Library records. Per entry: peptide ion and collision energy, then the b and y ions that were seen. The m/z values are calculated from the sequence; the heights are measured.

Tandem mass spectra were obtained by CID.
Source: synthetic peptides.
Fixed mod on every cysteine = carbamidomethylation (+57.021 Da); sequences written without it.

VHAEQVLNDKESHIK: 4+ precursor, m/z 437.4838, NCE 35
147.113 14 y1+
199.132 6 y3++
205.115 12 y5+++
219.111 10 b4++
237.135 107 b2+
242.648 67 y4++
247.813 1 y6+++
260.197 29 y2+
283.140 99 b5++
286.156 1 y7+++
308.172 30 b3+
324.170 54 y8+++
332.674 74 b6++
361.865 111 y9+++
371.216 31 y6++
389.216 42 b7++
394.887 69 y10+++
397.256 7 y3+
421.882 8 b11+++
428.730 497 y7++
437.214 1 b4+
437.574 1 y11+++
446.238 6 b8++
450.893 6 b12+++
480.588 3 y12+++
484.288 14 y4+
485.751 336 y8++
496.579 3 b13+++
504.267 75 y13+++
534.274 44 b14+++
542.293 999 y9++
549.953 19 y14+++
565.273 272 b5+
591.828 361 y10++
613.330 18 y5+
632.320 29 b11++
655.857 47 y11++
664.341 152 b6+
741.425 10 y6+
777.425 13 b7+
824.426 8 y14++
856.452 2 y7+
970.495 1 y8+
1006.495 2 b9+

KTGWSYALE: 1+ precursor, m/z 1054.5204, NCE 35
287.171 6 b3+
332.182 23 y3+
473.251 362 b4+
495.245 83 y4+
560.283 259 b5+
582.277 43 y5+
723.346 555 b6+
768.356 98 y6+
794.383 935 b7+
825.378 91 y7+
907.467 999 b8+
926.425 488 y8+

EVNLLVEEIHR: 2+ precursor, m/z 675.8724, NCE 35
229.118 23 b2+
312.178 122 y2+
342.177 25 y5++
343.161 154 b3+
391.711 7 y6++
425.262 145 y3+
448.253 36 y7++
456.245 152 b4+
504.795 35 y8++
554.305 241 y4+
561.817 363 y9++
569.329 183 b5+
611.351 48 y10++
668.398 37 b6+
683.347 476 y5+
782.416 999 y6+
797.440 27 b7+
895.500 589 y7+
926.483 43 b8+
1008.584 89 y8+
1039.567 32 b9+
1122.627 76 y9+
1176.626 80 b10+
1221.695 1 y10+

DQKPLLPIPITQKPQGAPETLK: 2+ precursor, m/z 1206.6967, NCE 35
361.245 11 y3+
372.188 7 b3+
469.241 5 b4+
490.287 6 y4+
582.325 56 b5+
587.340 221 y5+
649.359 11 y12++
658.377 25 y6+
672.898 5 b12++
695.409 251 b6+
705.901 4 y13++
715.398 56 y7+
754.428 99 y14++
785.472 1 b14++
792.461 20 b7+
843.457 10 y8+
849.501 3 b15++
859.496 193 y16++
905.545 192 b8+
913.530 16 b17++
916.038 68 y17++
940.510 429 y9+
962.057 8 b18++
972.580 9 y18++
1002.598 13 b9+
1021.106 852 y19++
1026.578 46 b19++
1068.605 124 y10+
1077.102 83 b20++
1085.154 244 y20++
1115.682 57 b10+
1133.644 158 b21++
1149.183 777 y21++
1196.663 2 y11+
1216.730 9 b11+
1297.711 130 y12+
1344.789 46 b12+
1410.795 15 y13+
1472.884 160 b13+
1507.848 720 y14+
1569.936 6 b14+
1620.932 32 y15+
1697.995 36 b15+
1717.985 999 y16+
1755.016 16 b16+
1826.053 127 b17+
1831.069 84 y17+
1923.106 2 b18+
1944.153 8 y18+

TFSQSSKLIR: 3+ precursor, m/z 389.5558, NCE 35
175.119 14 y1+
201.147 30 y3++
249.123 117 b2+
265.195 2 y4++
288.203 6 y2+
308.711 4 y5++
336.155 4 b3+
352.227 22 y6++
383.690 426 b7++
401.287 10 y3+
416.256 12 y7++
459.772 999 y8++
464.214 5 b4+
529.382 1 y4+
533.306 117 y9++
551.246 5 b5+
616.414 1 y5+
638.278 1 b6+
703.446 3 y6+
879.457 1 b8+

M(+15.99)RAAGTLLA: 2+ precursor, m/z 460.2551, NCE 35
203.139 90 y2+
223.613 1 b4++
252.123 1 b5++
302.647 1 b6++
304.144 4 b2+
316.223 18 y3+
359.189 208 b7++
375.181 13 b3+
386.737 3 y8++
415.731 999 b8++
474.292 7 y5+
503.239 5 b5+
545.329 7 y6+
604.287 43 b6+
616.366 5 y7+
717.371 491 b7+
772.468 1 y8+
830.455 8 b8+

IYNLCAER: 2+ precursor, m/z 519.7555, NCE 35
175.119 27 y1+
268.118 1 y4++
277.155 229 b2+
304.162 44 y2+
324.660 1 y5++
375.199 91 y3+
381.682 36 y6++
391.198 176 b3+
463.213 61 y7++
504.282 110 b4+
535.229 344 y4+
648.313 251 y5+
664.312 35 b5+
735.349 20 b6+
762.356 999 y6+
864.392 27 b7+
925.420 92 y7+

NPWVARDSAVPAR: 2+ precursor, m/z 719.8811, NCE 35
212.103 7 b2+
246.156 11 y2+
343.209 227 y3+
358.190 35 y7++
398.182 133 b3+
420.212 12 b7++
436.241 21 y8++
442.277 78 y4+
497.251 94 b4+
499.246 49 b9++
513.314 53 y5+
521.294 50 y10++
568.288 38 b5+
597.307 39 b11++
600.346 999 y6+
614.333 115 y11++
662.860 120 y12++
715.373 24 y7+
724.389 27 b6+
839.416 756 b7+
871.474 16 y8+
926.448 127 b8+
942.512 24 y9+
997.485 73 b9+
1041.580 20 y10+
1096.553 465 b10+
1193.606 10 b11+
1264.643 200 b12+

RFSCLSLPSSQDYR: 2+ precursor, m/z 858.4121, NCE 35
304.177 6 b2+
338.182 619 y2+
391.209 10 b3+
453.209 14 y3+
481.250 22 b8++
483.238 31 y8++
526.754 30 y9++
551.240 36 b4+
568.282 17 b10++
581.268 30 y4+
583.296 50 y10++
632.311 36 b11++
663.311 6 y11++
664.324 25 b5+
668.300 76 y5+
689.825 18 b12++
751.356 141 b6+
755.332 66 y6+
771.356 55 b13++
780.362 19 y13++
852.385 34 y7+
864.440 50 b7+
961.492 8 b8+
965.469 20 y8+
1048.524 35 b9+
1052.501 64 y9+
1135.556 19 b10+
1165.585 30 y10+
1263.615 11 b11+
1325.615 23 y11+
1378.642 999 b12+
1412.647 17 y12+
1541.705 57 b13+
1559.716 63 y13+

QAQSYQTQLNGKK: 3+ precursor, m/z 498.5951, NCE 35
147.113 12 y1+
200.103 44 b2+
275.208 7 y2+
280.182 41 y5++
328.162 13 b3+
332.229 61 y3+
344.211 45 y6++
394.735 156 y7++
446.272 40 y4+
458.764 303 y8++
540.296 225 y9++
559.356 29 y5+
578.257 13 b5+
583.812 999 y10++
647.841 93 y11++
674.336 35 b12++
683.360 62 y12++
687.415 8 y6+
706.315 17 b6+
788.462 14 y7+
807.363 21 b7+
916.521 3 y8+
935.422 6 b8+
1048.506 2 b9+